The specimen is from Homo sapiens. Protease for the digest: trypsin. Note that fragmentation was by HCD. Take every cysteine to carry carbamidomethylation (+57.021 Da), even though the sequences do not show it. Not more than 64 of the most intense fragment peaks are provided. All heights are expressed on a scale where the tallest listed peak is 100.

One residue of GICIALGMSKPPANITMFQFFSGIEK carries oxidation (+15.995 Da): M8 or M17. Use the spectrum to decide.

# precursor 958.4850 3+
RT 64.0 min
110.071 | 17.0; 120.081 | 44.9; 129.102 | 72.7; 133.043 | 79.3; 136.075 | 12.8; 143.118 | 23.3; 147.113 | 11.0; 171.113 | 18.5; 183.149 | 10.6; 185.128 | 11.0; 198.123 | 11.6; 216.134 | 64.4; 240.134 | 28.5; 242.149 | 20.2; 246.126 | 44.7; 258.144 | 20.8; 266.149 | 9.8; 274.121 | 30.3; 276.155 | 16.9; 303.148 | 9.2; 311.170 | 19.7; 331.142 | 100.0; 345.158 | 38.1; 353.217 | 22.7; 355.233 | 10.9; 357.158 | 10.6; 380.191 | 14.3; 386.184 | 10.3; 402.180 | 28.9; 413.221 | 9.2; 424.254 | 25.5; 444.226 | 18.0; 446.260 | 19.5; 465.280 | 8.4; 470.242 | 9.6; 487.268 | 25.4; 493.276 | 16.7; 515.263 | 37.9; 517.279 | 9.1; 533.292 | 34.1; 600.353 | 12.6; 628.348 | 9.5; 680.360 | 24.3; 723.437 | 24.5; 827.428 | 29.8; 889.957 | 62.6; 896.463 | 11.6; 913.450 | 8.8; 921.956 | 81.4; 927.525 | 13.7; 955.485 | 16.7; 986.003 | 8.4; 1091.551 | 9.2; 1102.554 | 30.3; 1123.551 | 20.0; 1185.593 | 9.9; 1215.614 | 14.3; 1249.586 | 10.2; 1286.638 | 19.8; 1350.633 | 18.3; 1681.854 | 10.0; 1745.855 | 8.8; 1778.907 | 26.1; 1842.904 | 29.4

M17 is the site: GICIALGMSKPPANITM[Oxidation]FQFFSGIEK. Agreement with y16++ at 921.956, y11 at 1350.633 and y16 at 1842.904 is found for M17 but not for M8.

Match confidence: secure
Marked peaks: 120.081 [Imm-F], 129.102 [y1-H2O], 133.043 [Imm-C(cam)], 143.118 [a2], 147.113 [y1], 171.113 [b2], 185.128 [internal-IA], 198.123 [internal-SK-H2O], 216.134 [internal-SK], 242.149 [internal-ALG], 246.126 [internal-IC-CO], 258.144 [y2-H2O], 266.149 [internal-PPA], 274.121 [internal-IC], 276.155 [y2], 303.148 [a3], 331.142 [b3], 345.158 [internal-CIA], 355.233 [internal-IALG], 380.191 [internal-PPAN], 444.226 [b4], 446.260 [y4], 487.268 [a5], 493.276 [internal-PPANI], 515.263 [b5], 533.292 [y5], 600.353 [a6], 628.348 [b6], 680.360 [y6], 827.428 [y7], 889.957 [y16-CH4SO++], 913.450 [y16-NH3++], 921.956 [y16++], 955.485 [y8], 986.003 [y17++], 1091.551 [y20-CH4SO++], 1102.554 [y9], 1123.551 [y20++], 1185.593 [y10-CH4SO], 1215.614 [y22++], 1249.586 [y10], 1286.638 [y11-CH4SO], 1350.633 [y11], 1681.854 [y15-CH4SO], 1745.855 [y15], 1778.907 [y16-CH4SO], 1842.904 [y16]